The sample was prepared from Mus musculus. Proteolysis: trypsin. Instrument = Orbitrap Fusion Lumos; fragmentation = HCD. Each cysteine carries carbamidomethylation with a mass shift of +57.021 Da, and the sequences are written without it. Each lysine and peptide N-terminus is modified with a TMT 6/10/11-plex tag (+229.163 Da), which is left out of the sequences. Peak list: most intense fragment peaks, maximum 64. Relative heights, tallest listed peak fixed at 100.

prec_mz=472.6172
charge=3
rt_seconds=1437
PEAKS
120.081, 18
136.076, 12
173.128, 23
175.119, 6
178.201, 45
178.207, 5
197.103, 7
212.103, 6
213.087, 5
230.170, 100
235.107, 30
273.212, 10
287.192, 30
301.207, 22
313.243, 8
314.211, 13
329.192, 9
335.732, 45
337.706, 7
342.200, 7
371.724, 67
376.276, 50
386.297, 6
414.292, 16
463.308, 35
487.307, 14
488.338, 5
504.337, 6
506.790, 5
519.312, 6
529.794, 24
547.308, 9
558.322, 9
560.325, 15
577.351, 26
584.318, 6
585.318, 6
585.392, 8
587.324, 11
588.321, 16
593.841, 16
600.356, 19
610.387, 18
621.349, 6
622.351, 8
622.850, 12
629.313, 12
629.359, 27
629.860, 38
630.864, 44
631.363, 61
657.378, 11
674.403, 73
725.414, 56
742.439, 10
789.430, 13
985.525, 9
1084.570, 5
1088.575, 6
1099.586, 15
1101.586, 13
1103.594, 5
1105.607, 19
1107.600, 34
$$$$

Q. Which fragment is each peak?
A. y1 376.28, y2 463.31, y3 577.35, y4 674.40, y4++ 337.71, y5 789.43, y8++ 558.32, b1 301.21, b2 414.29, b4++ 314.21, b5 742.44, b5++ 371.72, y3-NH3 560.33, y4-NH3 657.38, y4-NH3++ 329.19, y7-NH3 985.53, b4-NH3 610.39, b5-NH3 725.41, a1 273.21, a2 386.30, cleaved tag 230.17

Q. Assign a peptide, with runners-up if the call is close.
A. AIGRDPNSK (prob. 0.99)

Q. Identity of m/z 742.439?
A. m/z: 742.439 | Ion: b5 | Description: the first 5 residues (AIGRD), charge 1+

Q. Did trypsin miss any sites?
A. The sequence shows 1: after R4.